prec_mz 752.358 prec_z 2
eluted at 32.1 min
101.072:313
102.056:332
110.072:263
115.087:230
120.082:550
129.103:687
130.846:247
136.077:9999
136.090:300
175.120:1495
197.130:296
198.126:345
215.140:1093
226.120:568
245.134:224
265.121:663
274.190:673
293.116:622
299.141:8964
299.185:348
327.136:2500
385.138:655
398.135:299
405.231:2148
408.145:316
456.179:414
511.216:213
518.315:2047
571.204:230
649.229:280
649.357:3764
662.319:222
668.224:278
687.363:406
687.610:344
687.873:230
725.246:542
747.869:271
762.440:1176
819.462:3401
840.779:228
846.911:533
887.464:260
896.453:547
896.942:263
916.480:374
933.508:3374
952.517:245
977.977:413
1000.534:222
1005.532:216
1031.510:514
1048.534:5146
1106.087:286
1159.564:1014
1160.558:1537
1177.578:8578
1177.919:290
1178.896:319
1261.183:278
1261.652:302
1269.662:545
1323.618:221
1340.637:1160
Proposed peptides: {"YYEDNGLMIMVR": 0.99}
PTMs: none
Share of listed intensity explained: 82%
Bonds covered: 11 of 11
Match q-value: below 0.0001
Measured neutral mass: 1502.701 Da
Order taken from the database: none
Fragment annotation:
ion	m/z
imm E	102.056
imm Y	136.077
y1	175.120
internal-LM	245.134
internal-YE-CO	265.121
y2	274.190
internal-YE	293.116
a2	299.141
b2	327.136
y3	405.231
internal-YED	408.145
b3	456.179
y4	518.315
b4	571.204
y5	649.357
b5-NH3	668.224
b6-NH3	725.246
y6	762.440
y7	819.462
y8-NH3	916.480
y8	933.508
y9-NH3	1031.510
y9	1048.534
y10-H2O	1159.564
y10-NH3	1160.558
y10	1177.578
y11-NH3	1323.618
y11	1340.637

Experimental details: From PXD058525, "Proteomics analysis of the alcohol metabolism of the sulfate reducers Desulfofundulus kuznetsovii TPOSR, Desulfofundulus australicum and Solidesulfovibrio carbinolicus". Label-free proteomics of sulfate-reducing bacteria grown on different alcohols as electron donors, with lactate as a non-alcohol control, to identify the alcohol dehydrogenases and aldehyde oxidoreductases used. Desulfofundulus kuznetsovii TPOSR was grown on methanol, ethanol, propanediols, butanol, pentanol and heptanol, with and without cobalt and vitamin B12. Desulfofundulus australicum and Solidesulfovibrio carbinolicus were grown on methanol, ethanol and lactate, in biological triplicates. The sample: material: cells; genotype: wild type; treatment: electron donor: ethanol; dose: 20 mM; medium: sulfate basal medium with cobalt and vitamin B12; time: mid-exponential phase. The peptides result from digestion with trypsin. Acquired on Orbitrap Exploris 480 with HCD.